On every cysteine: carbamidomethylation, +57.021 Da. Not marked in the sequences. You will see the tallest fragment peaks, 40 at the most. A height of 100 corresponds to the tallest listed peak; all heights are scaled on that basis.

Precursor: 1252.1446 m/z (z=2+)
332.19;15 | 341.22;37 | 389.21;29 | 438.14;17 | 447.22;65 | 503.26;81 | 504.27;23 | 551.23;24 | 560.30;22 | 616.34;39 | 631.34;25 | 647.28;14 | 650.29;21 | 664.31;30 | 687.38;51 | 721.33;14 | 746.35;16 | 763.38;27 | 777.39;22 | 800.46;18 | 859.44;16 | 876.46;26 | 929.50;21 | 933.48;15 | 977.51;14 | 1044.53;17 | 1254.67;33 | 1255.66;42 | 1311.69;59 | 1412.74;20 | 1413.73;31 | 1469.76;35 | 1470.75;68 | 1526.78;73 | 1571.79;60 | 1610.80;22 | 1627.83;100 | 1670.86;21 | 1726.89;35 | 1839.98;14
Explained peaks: none made
Call: none found
Measured neutral mass: 2502.275 Da

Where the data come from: Sample details: organism: Synechococcus; treatment: cyanophage infection. Protein digestion was performed with trypsin. Mass spectrometer: Q Exactive. Fragmentation method: HCD.